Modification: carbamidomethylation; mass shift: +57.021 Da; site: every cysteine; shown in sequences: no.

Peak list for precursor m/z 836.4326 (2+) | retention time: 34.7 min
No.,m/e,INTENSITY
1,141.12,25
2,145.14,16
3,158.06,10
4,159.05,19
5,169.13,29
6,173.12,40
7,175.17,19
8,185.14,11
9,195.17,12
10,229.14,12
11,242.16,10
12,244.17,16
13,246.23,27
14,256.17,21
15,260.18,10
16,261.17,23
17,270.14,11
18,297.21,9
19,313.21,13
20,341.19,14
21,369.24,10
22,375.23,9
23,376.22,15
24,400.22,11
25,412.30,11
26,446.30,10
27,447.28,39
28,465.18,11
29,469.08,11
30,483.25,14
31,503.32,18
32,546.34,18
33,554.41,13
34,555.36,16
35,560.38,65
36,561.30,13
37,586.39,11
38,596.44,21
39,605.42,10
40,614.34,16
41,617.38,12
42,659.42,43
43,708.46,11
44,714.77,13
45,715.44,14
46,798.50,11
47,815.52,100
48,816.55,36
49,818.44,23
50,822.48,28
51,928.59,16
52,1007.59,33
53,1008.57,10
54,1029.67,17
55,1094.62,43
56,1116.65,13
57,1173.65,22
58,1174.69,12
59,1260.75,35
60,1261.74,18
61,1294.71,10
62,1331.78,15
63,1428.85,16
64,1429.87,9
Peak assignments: 261.17: y2 +NK, 376.22: y3 +D, 447.28: y4 +A, 546.34: y5 +V, 617.38: y6 +A, 815.52: y8 +PT, 928.59: y9 +L, 1029.67: y10 +T, 1116.65: y11 +S, 1173.65: y12 +G, 1260.75: y13 +S, 1331.78: y14 +A, 1428.85: y15 +P, 173.12: b2 +TA, 244.17: b3 +A, 341.19: b4 +P, 412.30: b5 +A, 798.50: y8-NH3, 145.14: a2, 313.21: a4, 816.55: y8 isotope, 1174.69: y12 isotope, 1261.74: y13 isotope, 1429.87: y15 isotope
Plausible peptides:
* TAAPASGSTLPTAVADNK [99%]
Theoretical neutral mass: 1670.8475 Da | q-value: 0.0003 | Organism: Trypanosoma brucei | Neutral mass: 1670.851 Da | Order taken from the database: T1-A2, P11-T12, N17-K18

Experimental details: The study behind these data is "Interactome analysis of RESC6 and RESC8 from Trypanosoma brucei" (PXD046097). Origin (species): Trypanosoma brucei. Conditions of this sample: strain: procyclic form 29-13; material: mitochondrial extract; extract: streptavidin pulldown of biotinylated proteins; genotype: RESC8-TurboID, RESC14 RNAi. Protein digestion was performed with trypsin. Fragmentation by HCD; spectra measured on Orbitrap Fusion Lumos. The fragment scans are low resolution (about ±0.5 m/z).